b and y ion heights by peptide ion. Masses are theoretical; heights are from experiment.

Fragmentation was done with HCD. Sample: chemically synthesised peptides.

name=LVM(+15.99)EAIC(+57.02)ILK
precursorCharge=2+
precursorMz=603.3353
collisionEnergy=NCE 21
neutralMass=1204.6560
Mz:147.113 | intensity:80 | label:y_1
Mz:213.160 | intensity:300 | label:b_2
Mz:260.197 | intensity:56 | label:y_2
Mz:360.195 | intensity:229 | label:b_3
Mz:373.281 | intensity:27 | label:y_3
Mz:489.238 | intensity:68 | label:b_4
Mz:497.259 | intensity:1000 | label:y_8++
Mz:533.312 | intensity:162 | label:y_4
Mz:546.793 | intensity:219 | label:y_9++
Mz:560.275 | intensity:113 | label:b_5
Mz:646.396 | intensity:160 | label:y_5
Mz:673.359 | intensity:80 | label:b_6
Mz:717.433 | intensity:134 | label:y_6
Mz:833.390 | intensity:28 | label:b_7
Mz:846.475 | intensity:302 | label:y_7
Mz:946.474 | intensity:38 | label:b_8
Mz:993.511 | intensity:528 | label:y_8
Mz:1059.558 | intensity:54 | label:b_9
Mz:1092.579 | intensity:17 | label:y_9

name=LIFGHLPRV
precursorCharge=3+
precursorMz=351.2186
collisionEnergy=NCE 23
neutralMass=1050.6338
Mz:118.086 | intensity:2 | label:y_1
Mz:186.124 | intensity:4 | label:y_3++
Mz:227.175 | intensity:62 | label:b_2
Mz:242.666 | intensity:7 | label:y_4++
Mz:274.187 | intensity:5 | label:y_2
Mz:284.666 | intensity:6 | label:b_5++
Mz:311.195 | intensity:354 | label:y_5++
Mz:339.706 | intensity:261 | label:y_6++
Mz:341.208 | intensity:3 | label:b_6++
Mz:371.240 | intensity:292 | label:y_3
Mz:413.240 | intensity:1000 | label:y_7++
Mz:469.782 | intensity:377 | label:y_8++
Mz:484.324 | intensity:214 | label:y_4
Mz:568.324 | intensity:39 | label:b_5
Mz:621.383 | intensity:51 | label:y_5
Mz:678.405 | intensity:157 | label:y_6
Mz:825.473 | intensity:30 | label:y_7

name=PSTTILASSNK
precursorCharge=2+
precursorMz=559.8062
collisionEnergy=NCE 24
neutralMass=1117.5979
Mz:147.113 | intensity:265 | label:y_1
Mz:185.092 | intensity:488 | label:b_2
Mz:261.156 | intensity:47 | label:y_2
Mz:286.140 | intensity:136 | label:b_3
Mz:310.174 | intensity:54 | label:y_6++
Mz:348.188 | intensity:91 | label:y_3
Mz:387.187 | intensity:224 | label:b_4
Mz:435.220 | intensity:307 | label:y_4
Mz:500.271 | intensity:280 | label:b_5
Mz:506.257 | intensity:383 | label:y_5
Mz:613.356 | intensity:159 | label:b_6
Mz:619.341 | intensity:1000 | label:y_6
Mz:732.425 | intensity:320 | label:y_7
Mz:833.473 | intensity:305 | label:y_8
Mz:934.520 | intensity:503 | label:y_9
Mz:1021.552 | intensity:457 | label:y_10

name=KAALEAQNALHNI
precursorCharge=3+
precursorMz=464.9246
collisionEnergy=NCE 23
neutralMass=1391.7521
Mz:132.102 | intensity:42 | label:y_1
Mz:200.139 | intensity:38 | label:b_2
Mz:246.145 | intensity:45 | label:y_2
Mz:257.155 | intensity:111 | label:b_5++
Mz:271.176 | intensity:75 | label:b_3
Mz:284.166 | intensity:81 | label:y_5++
Mz:292.674 | intensity:237 | label:b_6++
Mz:341.188 | intensity:123 | label:y_6++
Mz:356.703 | intensity:162 | label:b_7++
Mz:383.204 | intensity:357 | label:y_3
Mz:384.261 | intensity:380 | label:b_4
Mz:405.217 | intensity:206 | label:y_7++
Mz:413.725 | intensity:307 | label:b_8++
Mz:440.735 | intensity:99 | label:y_8++
Mz:449.243 | intensity:258 | label:b_9++
Mz:496.288 | intensity:812 | label:y_4
Mz:505.257 | intensity:11 | label:y_9++
Mz:513.303 | intensity:896 | label:b_5
Mz:567.325 | intensity:512 | label:y_5
Mz:574.315 | intensity:48 | label:b_11++
Mz:584.340 | intensity:649 | label:b_6
Mz:631.336 | intensity:165 | label:b_12++
Mz:632.836 | intensity:20 | label:y_12++
Mz:681.368 | intensity:1000 | label:y_6
Mz:712.399 | intensity:363 | label:b_7
Mz:809.426 | intensity:105 | label:y_7
Mz:826.442 | intensity:170 | label:b_8
Mz:897.479 | intensity:31 | label:b_9
Mz:1010.563 | intensity:11 | label:b_10

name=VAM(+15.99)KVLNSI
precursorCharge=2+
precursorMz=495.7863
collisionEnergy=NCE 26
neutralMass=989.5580
Mz:132.102 | intensity:446 | label:y_1
Mz:171.113 | intensity:948 | label:b_2
Mz:219.134 | intensity:1000 | label:y_2
Mz:318.148 | intensity:240 | label:b_3
Mz:329.701 | intensity:14 | label:b_6++
Mz:333.177 | intensity:285 | label:y_3
Mz:386.723 | intensity:98 | label:b_7++
Mz:410.733 | intensity:141 | label:y_7++
Mz:430.239 | intensity:422 | label:b_8++
Mz:446.243 | intensity:965 | label:b_4
Mz:446.252 | intensity:965 | label:y_8++
Mz:545.312 | intensity:357 | label:b_5
Mz:658.396 | intensity:509 | label:b_6
Mz:673.424 | intensity:401 | label:y_6
Mz:772.439 | intensity:429 | label:b_7
Mz:820.460 | intensity:992 | label:y_7
Mz:859.471 | intensity:339 | label:b_8
Mz:891.497 | intensity:614 | label:y_8

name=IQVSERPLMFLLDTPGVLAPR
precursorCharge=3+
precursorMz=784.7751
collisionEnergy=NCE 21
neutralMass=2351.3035
Mz:175.119 | intensity:67 | label:y_1
Mz:242.150 | intensity:316 | label:b_2
Mz:272.172 | intensity:159 | label:y_2
Mz:341.218 | intensity:92 | label:b_3
Mz:343.209 | intensity:114 | label:y_3
Mz:355.221 | intensity:313 | label:y_7++
Mz:405.745 | intensity:80 | label:y_8++
Mz:456.293 | intensity:85 | label:y_4
Mz:527.789 | intensity:94 | label:b_9++
Mz:601.324 | intensity:434 | label:b_10++
Mz:612.383 | intensity:116 | label:y_6
Mz:657.866 | intensity:457 | label:b_11++
Mz:709.436 | intensity:1000 | label:y_7
Mz:713.394 | intensity:93 | label:b_6
Mz:714.408 | intensity:276 | label:b_12++
Mz:715.397 | intensity:87 | label:y_13++
Mz:771.921 | intensity:292 | label:b_13++
Mz:810.483 | intensity:228 | label:y_8
Mz:822.445 | intensity:645 | label:b_14++
Mz:898.516 | intensity:73 | label:y_16++
Mz:925.510 | intensity:554 | label:y_9
Mz:949.016 | intensity:86 | label:b_17++
Mz:1005.558 | intensity:53 | label:b_18++
Mz:1006.554 | intensity:169 | label:y_18++
Mz:1038.594 | intensity:278 | label:y_10
Mz:1054.571 | intensity:99 | label:b_9
Mz:1056.088 | intensity:341 | label:y_19++
Mz:1201.640 | intensity:81 | label:b_10
Mz:1314.724 | intensity:60 | label:b_11
Mz:1643.883 | intensity:71 | label:b_14

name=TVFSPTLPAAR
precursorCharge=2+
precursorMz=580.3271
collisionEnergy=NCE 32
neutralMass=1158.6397
Mz:175.119 | intensity:74 | label:y_1
Mz:201.123 | intensity:501 | label:b_2
Mz:246.156 | intensity:9 | label:y_2
Mz:317.193 | intensity:6 | label:y_3
Mz:348.192 | intensity:92 | label:b_3
Mz:363.219 | intensity:438 | label:y_7++
Mz:406.735 | intensity:36 | label:y_8++
Mz:414.246 | intensity:301 | label:y_4
Mz:435.224 | intensity:35 | label:b_4
Mz:527.330 | intensity:108 | label:y_5
Mz:628.378 | intensity:145 | label:y_6
Mz:725.430 | intensity:1000 | label:y_7
Mz:746.408 | intensity:24 | label:b_7
Mz:812.462 | intensity:546 | label:y_8
Mz:959.531 | intensity:967 | label:y_9

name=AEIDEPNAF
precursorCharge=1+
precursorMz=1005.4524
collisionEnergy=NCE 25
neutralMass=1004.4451
Mz:166.086 | intensity:2 | label:y_1
Mz:201.087 | intensity:30 | label:b_2
Mz:237.123 | intensity:4 | label:y_2
Mz:314.171 | intensity:15 | label:b_3
Mz:351.166 | intensity:20 | label:y_3
Mz:429.198 | intensity:40 | label:b_4
Mz:448.219 | intensity:1000 | label:y_4
Mz:558.241 | intensity:88 | label:b_5
Mz:577.262 | intensity:42 | label:y_5
Mz:655.293 | intensity:13 | label:b_6
Mz:692.289 | intensity:19 | label:y_6
Mz:769.336 | intensity:30 | label:b_7
Mz:805.373 | intensity:27 | label:y_7
Mz:840.373 | intensity:146 | label:b_8
Mz:934.415 | intensity:1 | label:y_8